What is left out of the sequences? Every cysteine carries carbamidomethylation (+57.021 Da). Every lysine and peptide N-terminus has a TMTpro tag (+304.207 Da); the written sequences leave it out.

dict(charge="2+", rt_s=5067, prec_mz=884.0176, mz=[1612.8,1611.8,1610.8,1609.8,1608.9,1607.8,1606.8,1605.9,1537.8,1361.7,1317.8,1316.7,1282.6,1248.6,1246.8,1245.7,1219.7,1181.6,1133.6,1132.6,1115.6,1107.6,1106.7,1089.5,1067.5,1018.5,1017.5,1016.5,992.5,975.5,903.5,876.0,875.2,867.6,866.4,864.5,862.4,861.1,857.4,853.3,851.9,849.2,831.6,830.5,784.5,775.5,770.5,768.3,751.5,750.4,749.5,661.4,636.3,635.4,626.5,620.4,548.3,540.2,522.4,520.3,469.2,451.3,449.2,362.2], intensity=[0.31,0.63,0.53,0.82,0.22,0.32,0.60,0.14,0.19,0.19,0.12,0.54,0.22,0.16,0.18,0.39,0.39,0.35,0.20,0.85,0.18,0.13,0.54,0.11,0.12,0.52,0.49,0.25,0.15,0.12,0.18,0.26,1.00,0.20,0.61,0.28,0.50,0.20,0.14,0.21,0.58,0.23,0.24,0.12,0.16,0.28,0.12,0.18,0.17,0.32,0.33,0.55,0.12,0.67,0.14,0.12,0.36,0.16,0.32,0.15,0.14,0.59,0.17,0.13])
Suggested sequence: GSVINQNDLAK
Assignment confidence: secure, 99%
Modifications: only the fixed ones
Monoisotopic mass: 1766.0183 Da
Bonds covered: 10 of 10
Protein: Zinc finger transcription factor Trps1 (TRPS1, Q9UHF7)
Position in protein: 478-488
Taxon: Homo sapiens
Precursor neutral mass: 1766.021 Da
Stretches of unproven order: none
Ions assigned:
451.3  y1
522.4  y2
635.4  y3
864.5  y5
992.5  y6
1106.7  y7
1219.7  y8
362.2  b1
449.2  b2
548.3  b3
661.4  b4
775.5  b5
903.5  b6
1017.5  b7
1132.6  b8
1245.7  b9
1316.7  b10
975.5  y6-17
1089.5  y7-17
1115.6  b8-17
520.3  a3
875.2  prec-18^2
636.3  y3+i
1107.6  y7+i
1133.6  b8+i
1246.8  b9+i
1317.8  b10+i

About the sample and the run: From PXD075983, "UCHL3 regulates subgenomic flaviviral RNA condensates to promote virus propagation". Origin (species): Homo sapiens. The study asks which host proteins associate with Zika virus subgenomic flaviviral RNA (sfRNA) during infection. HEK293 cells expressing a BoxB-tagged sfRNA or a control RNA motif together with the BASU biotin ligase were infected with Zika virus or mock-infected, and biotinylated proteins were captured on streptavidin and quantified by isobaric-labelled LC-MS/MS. enzyme=trypsin. The measurements used Q Exactive HF as the mass spectrometer and CID for fragmentation. Fragments were measured at unit resolution, so match them within 0.5 m/z.